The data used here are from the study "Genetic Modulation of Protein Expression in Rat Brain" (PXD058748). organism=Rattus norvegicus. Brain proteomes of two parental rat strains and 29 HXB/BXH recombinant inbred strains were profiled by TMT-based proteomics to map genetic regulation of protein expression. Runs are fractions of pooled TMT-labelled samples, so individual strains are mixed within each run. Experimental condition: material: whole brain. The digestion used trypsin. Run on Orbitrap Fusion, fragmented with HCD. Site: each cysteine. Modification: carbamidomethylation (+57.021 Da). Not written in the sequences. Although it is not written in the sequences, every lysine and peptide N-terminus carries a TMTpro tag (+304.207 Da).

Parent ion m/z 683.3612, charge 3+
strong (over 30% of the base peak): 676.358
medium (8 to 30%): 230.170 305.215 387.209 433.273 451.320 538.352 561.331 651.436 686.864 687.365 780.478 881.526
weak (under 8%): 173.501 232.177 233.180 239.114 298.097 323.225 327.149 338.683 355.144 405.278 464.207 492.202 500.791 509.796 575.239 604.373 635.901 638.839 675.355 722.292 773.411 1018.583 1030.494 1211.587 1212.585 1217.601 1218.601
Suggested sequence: QQDPPCHTELSK
Probability: 0.99
Mods: only the fixed ones
Calculated mass: 2047.0654 Da
Explained intensity: 77%
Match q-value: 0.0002
Order not fixed by the main ion series: P5-C6
Assigned peaks:
* 239.114 = internal HT
* 298.097 = internal CH
* 305.215 = intact tag
* 355.144 = internal PPC
* 405.278 = a1
* 433.273 = b1
* 451.320 = y1
* 492.202 = internal PPCH
* 500.791 = y6-H2O 2+
* 509.796 = y6 2+
* 538.352 = y2
* 561.331 = b2
* 651.436 = y3
* 676.358 = b3
* 686.864 = y9 2+
* 687.365 = y9 2+ 13C
* 722.292 = internal PPCHTE
* 773.411 = b4
* 780.478 = y4
* 881.526 = y5
* 1018.583 = y6
* 1030.494 = b6